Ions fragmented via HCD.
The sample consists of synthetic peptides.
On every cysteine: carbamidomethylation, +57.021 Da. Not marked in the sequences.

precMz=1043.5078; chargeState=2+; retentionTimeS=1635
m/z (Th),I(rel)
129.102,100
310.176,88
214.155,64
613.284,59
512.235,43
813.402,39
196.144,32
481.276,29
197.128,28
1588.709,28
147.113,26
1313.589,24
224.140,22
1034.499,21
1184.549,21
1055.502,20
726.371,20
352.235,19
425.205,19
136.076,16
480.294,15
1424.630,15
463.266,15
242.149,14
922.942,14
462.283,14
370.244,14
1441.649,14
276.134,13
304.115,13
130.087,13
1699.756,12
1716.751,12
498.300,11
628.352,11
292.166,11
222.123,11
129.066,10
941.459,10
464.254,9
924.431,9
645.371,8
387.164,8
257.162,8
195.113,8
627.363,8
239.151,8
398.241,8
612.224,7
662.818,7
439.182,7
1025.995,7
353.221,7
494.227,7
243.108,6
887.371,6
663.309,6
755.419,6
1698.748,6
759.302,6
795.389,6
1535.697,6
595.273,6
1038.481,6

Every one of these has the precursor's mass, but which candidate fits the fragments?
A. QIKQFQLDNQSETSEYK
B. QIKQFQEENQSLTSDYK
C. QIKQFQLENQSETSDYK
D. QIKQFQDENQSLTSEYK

The answer is B.

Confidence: 99%
Peaks accounted for: 147.113 (y1); 310.176 (y2); 425.205 (y3); 512.235 (y4); 613.284 (y5); 726.371 (y6); 813.402 (y7); 941.459 (y8); 1055.502 (y9); 1184.549 (y10); 1313.589 (y11); 1441.649 (y12); 1588.709 (y13); 1716.751 (y14); 922.942 (y15 2+); 242.149 (b2); 370.244 (b3); 498.300 (b4); 645.371 (b5); 129.102 (y1-H2O); 130.087 (y1-NH3); 292.166 (y2-H2O); 494.227 (y4-H2O); 595.273 (y5-H2O); 795.389 (y7-H2O); 924.431 (y8-NH3); 1038.481 (y9-NH3); 1424.630 (y12-NH3); 1698.748 (y14-H2O); 1699.756 (y14-NH3); 224.140 (b2-H2O); 352.235 (b3-H2O); 353.221 (b3-NH3); 480.294 (b4-H2O); 481.276 (b4-NH3); 627.363 (b5-H2O); 628.352 (b5-NH3); 755.419 (b6-H2O); 214.155 (a2); 1034.499 (prec-H2O 2+); 243.108 (NQ internal); 257.162 (KQ internal); 276.134 (QF internal); 304.115 (TSD internal); 136.076 (immonium Y)